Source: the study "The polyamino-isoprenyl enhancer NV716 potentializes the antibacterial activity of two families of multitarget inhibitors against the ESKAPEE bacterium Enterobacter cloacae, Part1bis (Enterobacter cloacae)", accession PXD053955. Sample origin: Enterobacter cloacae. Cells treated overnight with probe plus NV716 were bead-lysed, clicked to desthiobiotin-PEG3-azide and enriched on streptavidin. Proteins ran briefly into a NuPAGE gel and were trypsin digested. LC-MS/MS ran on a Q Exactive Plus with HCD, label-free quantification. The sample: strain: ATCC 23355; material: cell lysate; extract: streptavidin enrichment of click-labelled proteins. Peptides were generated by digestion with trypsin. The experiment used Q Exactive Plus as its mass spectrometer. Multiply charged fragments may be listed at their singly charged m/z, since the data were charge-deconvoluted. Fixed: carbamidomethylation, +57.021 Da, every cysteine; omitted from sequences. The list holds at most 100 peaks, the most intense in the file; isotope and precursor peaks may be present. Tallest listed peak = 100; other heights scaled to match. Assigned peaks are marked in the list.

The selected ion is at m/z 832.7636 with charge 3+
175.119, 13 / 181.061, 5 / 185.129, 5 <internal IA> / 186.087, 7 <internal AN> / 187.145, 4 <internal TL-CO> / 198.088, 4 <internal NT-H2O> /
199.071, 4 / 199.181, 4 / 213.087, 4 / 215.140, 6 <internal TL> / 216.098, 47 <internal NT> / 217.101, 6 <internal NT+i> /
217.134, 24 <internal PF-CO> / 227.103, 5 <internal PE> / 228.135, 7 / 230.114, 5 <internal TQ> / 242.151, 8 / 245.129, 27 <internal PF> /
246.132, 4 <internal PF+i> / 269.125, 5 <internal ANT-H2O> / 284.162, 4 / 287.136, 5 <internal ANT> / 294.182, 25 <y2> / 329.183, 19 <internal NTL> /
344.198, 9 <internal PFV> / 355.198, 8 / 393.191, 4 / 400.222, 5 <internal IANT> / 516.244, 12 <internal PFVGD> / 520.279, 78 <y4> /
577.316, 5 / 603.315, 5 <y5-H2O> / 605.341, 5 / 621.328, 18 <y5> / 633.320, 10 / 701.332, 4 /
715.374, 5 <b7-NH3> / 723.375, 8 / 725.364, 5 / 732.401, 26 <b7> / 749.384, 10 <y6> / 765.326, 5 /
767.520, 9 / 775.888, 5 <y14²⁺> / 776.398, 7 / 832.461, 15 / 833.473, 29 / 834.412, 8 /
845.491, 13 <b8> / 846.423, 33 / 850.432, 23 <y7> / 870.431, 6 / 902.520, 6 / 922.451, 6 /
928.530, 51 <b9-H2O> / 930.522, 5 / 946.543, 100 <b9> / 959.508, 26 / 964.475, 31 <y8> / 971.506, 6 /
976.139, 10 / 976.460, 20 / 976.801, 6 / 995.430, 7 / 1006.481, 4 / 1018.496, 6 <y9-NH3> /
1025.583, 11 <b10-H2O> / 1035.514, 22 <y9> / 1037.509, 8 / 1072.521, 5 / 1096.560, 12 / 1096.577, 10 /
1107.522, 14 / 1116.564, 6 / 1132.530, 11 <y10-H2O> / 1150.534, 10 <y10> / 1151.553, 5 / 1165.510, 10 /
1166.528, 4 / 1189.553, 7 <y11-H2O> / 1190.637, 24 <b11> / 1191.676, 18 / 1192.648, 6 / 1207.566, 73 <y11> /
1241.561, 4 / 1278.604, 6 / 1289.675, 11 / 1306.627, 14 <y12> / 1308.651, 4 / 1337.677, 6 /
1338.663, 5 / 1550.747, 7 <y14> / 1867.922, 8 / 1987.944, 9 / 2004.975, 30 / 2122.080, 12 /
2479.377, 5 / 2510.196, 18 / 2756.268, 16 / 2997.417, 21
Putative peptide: KGFIANTLTPFVGDANTQTPEFK
Chance of being right: 99%
PTMs: none; Molecular formula: C114H174N28O35; Calculated monoisotopic mass: 2495.2696 Da; Precursor error: -0.3 ppm; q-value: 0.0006